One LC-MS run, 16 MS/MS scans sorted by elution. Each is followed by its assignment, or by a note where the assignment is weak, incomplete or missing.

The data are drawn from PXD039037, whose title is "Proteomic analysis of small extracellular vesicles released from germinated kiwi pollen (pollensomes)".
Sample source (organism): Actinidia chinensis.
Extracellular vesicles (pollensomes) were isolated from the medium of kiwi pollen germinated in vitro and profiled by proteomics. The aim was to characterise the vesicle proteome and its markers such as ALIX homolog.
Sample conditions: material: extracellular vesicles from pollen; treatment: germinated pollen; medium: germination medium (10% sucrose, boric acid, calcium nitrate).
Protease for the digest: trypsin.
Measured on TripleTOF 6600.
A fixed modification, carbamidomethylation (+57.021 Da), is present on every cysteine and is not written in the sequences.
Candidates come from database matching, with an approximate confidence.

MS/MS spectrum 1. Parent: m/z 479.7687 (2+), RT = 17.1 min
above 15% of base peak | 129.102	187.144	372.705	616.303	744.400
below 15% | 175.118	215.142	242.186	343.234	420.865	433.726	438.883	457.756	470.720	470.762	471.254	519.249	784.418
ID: no reliable match

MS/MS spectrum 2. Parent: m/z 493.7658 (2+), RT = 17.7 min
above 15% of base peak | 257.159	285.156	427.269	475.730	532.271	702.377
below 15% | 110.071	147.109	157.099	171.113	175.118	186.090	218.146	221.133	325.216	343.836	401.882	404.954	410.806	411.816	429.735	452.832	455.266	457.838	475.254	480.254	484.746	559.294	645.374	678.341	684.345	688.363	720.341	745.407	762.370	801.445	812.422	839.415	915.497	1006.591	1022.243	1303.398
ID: AGGVGIGPSSGK
Confidence: fairly high, 95%
Assignments: 702.377 y8; 532.271 y6; 257.159 a4; 427.269 a6; 285.156 b4; 429.735 y10++; 186.090 b3; 455.266 b6; 475.254 y5; 801.445 y9; 157.099 internal GV; 915.497 y11; 171.113 internal GI

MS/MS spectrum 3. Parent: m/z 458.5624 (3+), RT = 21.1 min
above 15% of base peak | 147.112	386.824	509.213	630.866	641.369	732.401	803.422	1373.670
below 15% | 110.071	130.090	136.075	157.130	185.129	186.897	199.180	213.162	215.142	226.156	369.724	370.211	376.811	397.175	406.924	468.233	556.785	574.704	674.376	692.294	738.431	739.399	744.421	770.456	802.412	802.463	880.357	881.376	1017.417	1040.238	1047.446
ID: SFRDEGMGHIPK
Confidence: medium, 65%
Assignments: 147.112 y1; 509.213 b9++; 110.071 imm H; 692.294 b6; 226.156 y2-H2O; 880.357 b8; 739.399 y7; 1017.417 b9

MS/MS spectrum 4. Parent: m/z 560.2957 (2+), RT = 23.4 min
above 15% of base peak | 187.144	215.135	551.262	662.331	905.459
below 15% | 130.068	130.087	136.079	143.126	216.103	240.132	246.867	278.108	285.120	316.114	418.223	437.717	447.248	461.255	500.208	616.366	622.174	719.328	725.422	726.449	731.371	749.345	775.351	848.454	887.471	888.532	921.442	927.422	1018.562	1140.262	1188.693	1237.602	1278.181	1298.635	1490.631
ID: TLGSVTGDEIK
Confidence: very low, 30%
Assignments: 905.459 y9; 662.331 y6; 187.144 a2; 215.135 b2; 130.087 y1-NH3; 731.371 b8; 1018.562 y10

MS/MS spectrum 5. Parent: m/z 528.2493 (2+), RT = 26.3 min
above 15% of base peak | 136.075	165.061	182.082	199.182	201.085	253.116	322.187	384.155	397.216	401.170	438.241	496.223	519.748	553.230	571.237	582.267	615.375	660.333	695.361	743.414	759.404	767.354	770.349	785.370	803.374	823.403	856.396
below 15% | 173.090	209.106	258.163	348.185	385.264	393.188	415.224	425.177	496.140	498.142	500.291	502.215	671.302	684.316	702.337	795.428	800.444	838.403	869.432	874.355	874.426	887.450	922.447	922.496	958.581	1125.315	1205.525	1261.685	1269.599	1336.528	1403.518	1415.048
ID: none found

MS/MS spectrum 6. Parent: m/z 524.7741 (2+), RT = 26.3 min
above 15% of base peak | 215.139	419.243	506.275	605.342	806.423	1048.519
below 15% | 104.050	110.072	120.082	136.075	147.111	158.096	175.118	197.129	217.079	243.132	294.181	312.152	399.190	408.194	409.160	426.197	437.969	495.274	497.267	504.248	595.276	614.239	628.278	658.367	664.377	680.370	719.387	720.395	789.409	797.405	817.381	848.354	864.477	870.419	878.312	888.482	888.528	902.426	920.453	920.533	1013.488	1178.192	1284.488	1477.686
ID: EISNVSLMR
Confidence: high, 98%
Assignments: 806.423 y7; 506.275 y4; 215.139 a2; 605.342 y5; 419.243 y3; 243.132 b2; 426.197 b4-H2O; 719.387 y6; 175.118 y1; 312.152 b3-H2O

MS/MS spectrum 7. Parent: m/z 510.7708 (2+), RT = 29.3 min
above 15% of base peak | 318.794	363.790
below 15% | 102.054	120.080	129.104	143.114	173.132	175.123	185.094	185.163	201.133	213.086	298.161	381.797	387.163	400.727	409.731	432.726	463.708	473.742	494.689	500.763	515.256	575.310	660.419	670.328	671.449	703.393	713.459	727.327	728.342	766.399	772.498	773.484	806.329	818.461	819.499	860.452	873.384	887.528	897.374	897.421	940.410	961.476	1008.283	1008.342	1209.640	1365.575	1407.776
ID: no confident match

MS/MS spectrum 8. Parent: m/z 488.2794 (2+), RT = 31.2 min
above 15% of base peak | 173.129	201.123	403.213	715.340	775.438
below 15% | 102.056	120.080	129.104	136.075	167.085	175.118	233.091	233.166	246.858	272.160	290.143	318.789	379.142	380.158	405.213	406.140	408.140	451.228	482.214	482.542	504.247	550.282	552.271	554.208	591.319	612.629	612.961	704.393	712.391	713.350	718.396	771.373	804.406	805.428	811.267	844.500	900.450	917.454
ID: TVAIAEIMK
Confidence: very low, 30%
Assignments: 775.438 y7; 173.129 a2; 201.123 b2; 591.319 y5; 129.104 y1-H2O; 272.160 b3; 102.056 imm E

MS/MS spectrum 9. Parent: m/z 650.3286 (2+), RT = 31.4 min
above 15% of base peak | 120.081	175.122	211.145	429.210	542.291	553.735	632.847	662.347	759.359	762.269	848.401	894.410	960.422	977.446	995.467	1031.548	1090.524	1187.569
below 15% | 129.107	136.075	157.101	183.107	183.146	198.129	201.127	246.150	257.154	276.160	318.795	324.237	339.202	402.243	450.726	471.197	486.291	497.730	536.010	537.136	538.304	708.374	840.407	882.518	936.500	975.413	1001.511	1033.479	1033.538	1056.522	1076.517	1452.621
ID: no peptide assigned

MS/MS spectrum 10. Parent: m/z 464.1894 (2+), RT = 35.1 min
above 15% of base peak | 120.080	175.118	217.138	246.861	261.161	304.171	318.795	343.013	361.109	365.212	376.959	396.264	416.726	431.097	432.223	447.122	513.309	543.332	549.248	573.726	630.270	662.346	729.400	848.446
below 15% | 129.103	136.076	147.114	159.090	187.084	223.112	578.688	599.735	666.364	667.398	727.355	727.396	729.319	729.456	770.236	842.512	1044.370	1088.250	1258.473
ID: unassigned

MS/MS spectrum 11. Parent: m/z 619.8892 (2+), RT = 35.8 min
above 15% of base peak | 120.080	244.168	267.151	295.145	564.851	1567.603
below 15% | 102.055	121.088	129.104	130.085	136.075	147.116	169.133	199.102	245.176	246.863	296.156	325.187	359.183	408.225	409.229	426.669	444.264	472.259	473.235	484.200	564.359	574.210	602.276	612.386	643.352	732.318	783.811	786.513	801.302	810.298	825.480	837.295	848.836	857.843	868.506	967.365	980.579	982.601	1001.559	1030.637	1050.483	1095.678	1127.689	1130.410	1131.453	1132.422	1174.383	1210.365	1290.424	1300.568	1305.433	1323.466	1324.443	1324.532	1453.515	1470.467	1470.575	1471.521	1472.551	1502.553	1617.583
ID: unidentified

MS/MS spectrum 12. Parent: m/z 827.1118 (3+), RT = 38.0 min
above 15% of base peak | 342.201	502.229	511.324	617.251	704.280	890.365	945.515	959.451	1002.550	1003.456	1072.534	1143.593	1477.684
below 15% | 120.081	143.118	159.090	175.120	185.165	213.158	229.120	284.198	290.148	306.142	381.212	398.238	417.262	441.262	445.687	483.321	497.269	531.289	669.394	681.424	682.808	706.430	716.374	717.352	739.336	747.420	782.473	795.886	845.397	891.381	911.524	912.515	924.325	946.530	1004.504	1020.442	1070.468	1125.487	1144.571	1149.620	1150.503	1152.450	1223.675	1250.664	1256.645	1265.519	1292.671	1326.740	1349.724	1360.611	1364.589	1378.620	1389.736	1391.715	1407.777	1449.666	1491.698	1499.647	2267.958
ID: no peptide assigned
A peptide near this m/z would explain some peaks: VLEVPHEGPMCDLLWSDPDDR (3+), giving 175.120 y1; 213.158 b2; 290.148 y2; 342.201 b3; 502.229 y4; 617.251 y5; 704.280 y6; 890.365 y7; 1364.589 b12; 1477.684 b13; 2267.958 y19

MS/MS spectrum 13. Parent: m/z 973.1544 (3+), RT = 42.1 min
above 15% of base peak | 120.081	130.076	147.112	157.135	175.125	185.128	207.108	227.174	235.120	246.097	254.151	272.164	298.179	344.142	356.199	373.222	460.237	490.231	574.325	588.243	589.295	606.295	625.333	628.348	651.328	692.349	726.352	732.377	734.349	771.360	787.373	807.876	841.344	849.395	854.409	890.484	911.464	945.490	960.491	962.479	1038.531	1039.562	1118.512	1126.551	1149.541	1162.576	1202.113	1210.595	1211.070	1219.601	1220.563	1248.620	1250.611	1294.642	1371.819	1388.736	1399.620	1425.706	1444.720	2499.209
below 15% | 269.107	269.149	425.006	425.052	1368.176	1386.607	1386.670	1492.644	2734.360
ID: ALSFPSSAFVHPSGIEQSILDCTNALR
Confidence: fairly high, 90%
Assignments: 2499.209 y23; 185.128 b2; 254.151 b3-H2O; 962.479 y8; 849.395 y7; 734.349 y6; 157.135 a2; 120.081 imm F; 272.164 b3; 1126.551 b11-H2O; 1162.576 y10; 574.325 y5; 589.295 internal PSSAFV; 1149.541 y21-NH3++

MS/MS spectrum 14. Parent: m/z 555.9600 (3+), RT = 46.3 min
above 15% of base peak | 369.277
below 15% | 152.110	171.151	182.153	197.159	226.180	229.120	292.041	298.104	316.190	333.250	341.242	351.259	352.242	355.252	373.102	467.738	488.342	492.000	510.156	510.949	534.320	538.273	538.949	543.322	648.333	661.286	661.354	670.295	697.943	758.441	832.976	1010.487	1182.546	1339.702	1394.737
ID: no reliable match

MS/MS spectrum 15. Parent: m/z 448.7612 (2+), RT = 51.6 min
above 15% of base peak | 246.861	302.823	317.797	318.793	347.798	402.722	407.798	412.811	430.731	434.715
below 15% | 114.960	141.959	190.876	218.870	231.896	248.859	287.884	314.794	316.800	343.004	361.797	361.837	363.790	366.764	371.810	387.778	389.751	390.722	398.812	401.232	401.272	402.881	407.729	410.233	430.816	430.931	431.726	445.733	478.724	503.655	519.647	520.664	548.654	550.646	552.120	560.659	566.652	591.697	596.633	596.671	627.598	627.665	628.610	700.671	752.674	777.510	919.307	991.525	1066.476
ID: unassigned

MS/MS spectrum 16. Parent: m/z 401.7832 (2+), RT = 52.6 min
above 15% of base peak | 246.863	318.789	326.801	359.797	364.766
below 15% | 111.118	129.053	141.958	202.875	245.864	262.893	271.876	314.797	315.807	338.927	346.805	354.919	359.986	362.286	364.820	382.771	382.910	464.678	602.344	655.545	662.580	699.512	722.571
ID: none found